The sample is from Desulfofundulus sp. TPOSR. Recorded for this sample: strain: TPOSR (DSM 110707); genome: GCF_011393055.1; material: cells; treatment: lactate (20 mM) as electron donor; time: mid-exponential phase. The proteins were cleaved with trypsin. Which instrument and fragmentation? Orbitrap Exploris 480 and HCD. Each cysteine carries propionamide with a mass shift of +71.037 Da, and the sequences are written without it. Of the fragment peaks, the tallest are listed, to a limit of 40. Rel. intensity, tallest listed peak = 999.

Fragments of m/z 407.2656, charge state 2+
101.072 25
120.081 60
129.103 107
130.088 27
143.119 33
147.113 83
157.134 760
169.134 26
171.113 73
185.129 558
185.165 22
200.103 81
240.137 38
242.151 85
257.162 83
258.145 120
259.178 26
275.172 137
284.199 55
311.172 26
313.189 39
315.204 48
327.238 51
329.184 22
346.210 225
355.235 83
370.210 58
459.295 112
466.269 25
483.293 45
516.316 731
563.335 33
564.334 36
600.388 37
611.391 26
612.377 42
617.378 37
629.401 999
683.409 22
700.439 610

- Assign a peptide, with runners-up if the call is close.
  LALGLAQK
Confidence: 99%

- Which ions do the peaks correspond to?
  m/z 101.072: imm. Q
m/z 129.103: y1-H2O
m/z 130.088: y1-NH3
m/z 143.119: internal LG-CO
m/z 147.113: y1
m/z 157.134: a2
m/z 171.113: internal LG
m/z 185.129: b2
m/z 200.103: internal AQ
m/z 242.151: internal ALG
m/z 257.162: y2-H2O
m/z 258.145: y2-NH3
m/z 275.172: y2
m/z 284.199: internal LGL
m/z 313.189: internal LAQ
m/z 315.204: y6++
m/z 327.238: a4
m/z 329.184: y3-NH3
m/z 346.210: y3
m/z 355.235: b4
m/z 370.210: internal GLAQ
m/z 459.295: y4
m/z 516.316: y5
m/z 612.377: y6-NH3
m/z 629.401: y6
m/z 683.409: y7-NH3
m/z 700.439: y7

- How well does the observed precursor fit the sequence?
  Computed m/z 407.2633, giving +5.7 ppm error.

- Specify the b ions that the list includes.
  b2 and b4.